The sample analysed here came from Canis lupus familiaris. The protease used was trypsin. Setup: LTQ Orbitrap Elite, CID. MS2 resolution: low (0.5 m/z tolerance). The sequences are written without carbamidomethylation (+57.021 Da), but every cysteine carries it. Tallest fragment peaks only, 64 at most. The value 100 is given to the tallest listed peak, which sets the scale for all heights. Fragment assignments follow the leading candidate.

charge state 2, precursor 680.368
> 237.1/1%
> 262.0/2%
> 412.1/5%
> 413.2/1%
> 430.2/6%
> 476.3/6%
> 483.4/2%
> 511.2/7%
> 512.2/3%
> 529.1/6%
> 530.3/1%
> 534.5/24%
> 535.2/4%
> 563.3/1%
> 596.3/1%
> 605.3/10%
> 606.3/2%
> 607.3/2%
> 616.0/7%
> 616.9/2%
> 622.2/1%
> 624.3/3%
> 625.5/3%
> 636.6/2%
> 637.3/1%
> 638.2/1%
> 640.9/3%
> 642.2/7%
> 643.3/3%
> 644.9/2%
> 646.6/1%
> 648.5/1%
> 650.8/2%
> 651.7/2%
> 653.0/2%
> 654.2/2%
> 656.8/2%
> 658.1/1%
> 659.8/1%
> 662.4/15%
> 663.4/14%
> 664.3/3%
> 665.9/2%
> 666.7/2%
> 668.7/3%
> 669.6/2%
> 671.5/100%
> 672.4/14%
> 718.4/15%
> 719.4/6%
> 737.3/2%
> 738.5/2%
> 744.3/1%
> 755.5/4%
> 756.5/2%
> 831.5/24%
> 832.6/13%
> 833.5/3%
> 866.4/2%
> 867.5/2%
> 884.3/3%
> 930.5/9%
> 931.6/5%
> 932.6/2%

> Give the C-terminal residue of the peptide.
Arginine, written R.

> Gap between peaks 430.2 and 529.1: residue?
The gap equals 98.9 and corresponds to valine (V), which has a residue mass of 99.1.

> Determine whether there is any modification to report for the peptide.
No reportable modification.

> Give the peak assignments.
b3-H2O+ (412.1) | b3-H2O+ 13C (413.2) | b3+ (430.2) | y4+ (476.3) | b4-H2O+ (511.2) | b4-H2O+ 13C (512.2) | b4+ (529.1) | b4+ 13C (530.3) | y9++ (534.5) | y5+ (605.3) | y5+ 13C (606.3) | y10++ (616.0) | b5-H2O+ (624.3) | b5+ (642.2) | b5+ 13C (643.3) | parent-H2O++ (671.5) | y6+ (718.4) | y6+ 13C (719.4) | b6-H2O+ (737.3) | b6+ (755.5) | b6+ 13C (756.5) | y7+ (831.5) | y7+ 13C (832.6) | b7-H2O+ (866.4) | b7+ (884.3) | y8+ (930.5) | y8+ 13C (931.6)

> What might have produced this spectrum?
#1 EYHVLLETLSR: 0.99

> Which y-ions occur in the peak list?
y4, y5, y6, y7, y8, y9 and y10.

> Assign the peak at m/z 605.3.
m/z 605.3 is y5+: the last 5 residues (ETLSR), charge 1+.